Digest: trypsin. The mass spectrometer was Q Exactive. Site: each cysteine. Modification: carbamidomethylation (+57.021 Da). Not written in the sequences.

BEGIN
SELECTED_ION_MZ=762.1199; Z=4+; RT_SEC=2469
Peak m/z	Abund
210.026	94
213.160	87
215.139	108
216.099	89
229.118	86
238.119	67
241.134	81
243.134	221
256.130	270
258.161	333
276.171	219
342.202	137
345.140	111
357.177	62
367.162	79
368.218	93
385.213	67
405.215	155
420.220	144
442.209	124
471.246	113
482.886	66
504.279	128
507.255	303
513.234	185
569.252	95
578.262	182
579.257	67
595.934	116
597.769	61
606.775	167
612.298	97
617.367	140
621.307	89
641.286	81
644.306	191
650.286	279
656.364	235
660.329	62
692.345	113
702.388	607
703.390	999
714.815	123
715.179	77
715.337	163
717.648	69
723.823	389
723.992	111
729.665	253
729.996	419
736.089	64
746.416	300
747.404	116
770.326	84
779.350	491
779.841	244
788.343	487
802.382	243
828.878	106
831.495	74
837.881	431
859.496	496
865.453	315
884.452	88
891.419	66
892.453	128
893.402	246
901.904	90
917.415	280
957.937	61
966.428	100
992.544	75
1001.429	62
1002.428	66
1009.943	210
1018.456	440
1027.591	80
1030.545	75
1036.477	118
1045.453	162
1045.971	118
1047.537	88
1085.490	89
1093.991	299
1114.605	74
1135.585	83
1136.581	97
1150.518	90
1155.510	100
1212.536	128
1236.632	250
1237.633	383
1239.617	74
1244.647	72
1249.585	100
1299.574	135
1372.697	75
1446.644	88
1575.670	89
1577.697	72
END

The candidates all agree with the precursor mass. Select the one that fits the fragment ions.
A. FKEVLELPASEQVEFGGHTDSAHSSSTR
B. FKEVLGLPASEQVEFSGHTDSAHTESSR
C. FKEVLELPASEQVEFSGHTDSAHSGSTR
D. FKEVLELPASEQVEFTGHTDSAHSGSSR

(C)
Matched ions (b and y): 23 for A, 6 for B, 34 for C and 23 for D.

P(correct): 99%
Peaks accounted for: 213.160 int(VL), 215.139 int(LE-CO), 229.118 int(EV), 238.119 int(PAS-H2O), 243.134 int(LE), 256.130 int(PAS), 258.161 b2-H2O+, 276.171 b2+, 342.202 int(EVL), 345.140 int(SEQ), 357.177 int(EQV), 405.215 b3+, 420.220 y4+, 471.246 int(EVLE), 482.886 y14+++, 504.279 b4+, 507.255 y5+, 513.234 int(PASEQ), 569.252 y11-H2O++, 578.262 y11++, 597.769 y12-H2O++, 606.775 y12++, 612.298 int(PASEQV), 617.367 b5+, 641.286 y13-H2O++, 644.306 y6+, 650.286 y13++, 714.815 y14-H2O++, 715.337 y7+, 723.823 y14++, 729.665 y21+++, 729.996 y21+++ M+1, 746.416 b6+, 779.350 y15-H2O++, 779.841 y15-NH3++, 788.343 y15++, 802.382 y8+, 828.878 y16-H2O++, 831.495 a7+, 837.881 y16++, 859.496 b7+, 865.453 b15-NH3++, 893.402 y17-NH3++, 901.904 y17++, 917.415 y9+, 966.428 y18++, 1001.429 y10-NH3+, 1002.428 y10-NH3+ M+1, 1009.943 y19++, 1018.456 y10+, 1027.591 b9+, 1036.477 y20-H2O++, 1045.453 y20++, 1085.490 y21-NH3++, 1093.991 y21++, 1114.605 b10+, 1150.518 y22++, 1155.510 y11+, 1212.536 y12+, 1299.574 y13+, 1446.644 y14+, 1575.670 y15+
Apparently also in the isolation window: WVTGSVISASGGCIK [z=2] - 621.307 y6+, 692.345 y7+, 892.453 y9+, 1135.585 y12+, 1236.632 y13+